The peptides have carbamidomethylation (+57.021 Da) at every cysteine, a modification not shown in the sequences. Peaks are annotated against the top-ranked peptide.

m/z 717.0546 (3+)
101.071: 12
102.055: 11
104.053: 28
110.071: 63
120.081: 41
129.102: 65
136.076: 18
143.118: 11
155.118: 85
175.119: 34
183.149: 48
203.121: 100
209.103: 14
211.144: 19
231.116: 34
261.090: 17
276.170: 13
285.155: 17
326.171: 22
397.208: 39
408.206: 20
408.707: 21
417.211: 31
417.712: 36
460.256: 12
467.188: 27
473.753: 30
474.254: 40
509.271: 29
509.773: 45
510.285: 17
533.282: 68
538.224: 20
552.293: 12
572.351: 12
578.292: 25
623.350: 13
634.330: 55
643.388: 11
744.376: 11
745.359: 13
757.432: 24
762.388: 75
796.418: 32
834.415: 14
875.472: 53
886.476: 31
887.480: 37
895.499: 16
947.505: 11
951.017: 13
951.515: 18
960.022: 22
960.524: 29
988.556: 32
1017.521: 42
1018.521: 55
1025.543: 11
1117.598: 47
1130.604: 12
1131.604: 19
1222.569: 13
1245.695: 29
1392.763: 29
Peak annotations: 101.071 [Q immonium], 102.055 [E immonium], 104.053 [M immonium], 120.081 [F immonium], 175.119 [y1], 203.121 [a2], 231.116 [b2], 285.155 [internal NGL], 533.282 [y4], 623.350 [y10++], 634.330 [y5], 744.376 [y6-H2O], 745.359 [y6-NH3], 762.388 [y6], 875.472 [y7], 895.499 [y15++], 951.017 [y16-H2O++], 951.515 [y16-NH3++], 960.022 [y16++], 960.524 [y16++ isotope], 988.556 [y8], 1025.543 [y17++], 1117.598 [y9], 1245.695 [y10], 1392.763 [y11]
Possible sequences:
- VMENGLLFKELLQTPNFR (confidence 99%)
Molecular formula: C98H157N25O27S
Theoretical neutral mass: 2148.1401 Da
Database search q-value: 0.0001
Taxon: Homo sapiens
Order not shown by the fragments: N4-L7, P15-F17

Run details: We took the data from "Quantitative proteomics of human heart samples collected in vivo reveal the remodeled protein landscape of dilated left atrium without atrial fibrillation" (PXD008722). Source species: Homo sapiens. Enzyme: trypsin. The measurements used Q Exactive as the mass spectrometer and HCD for fragmentation.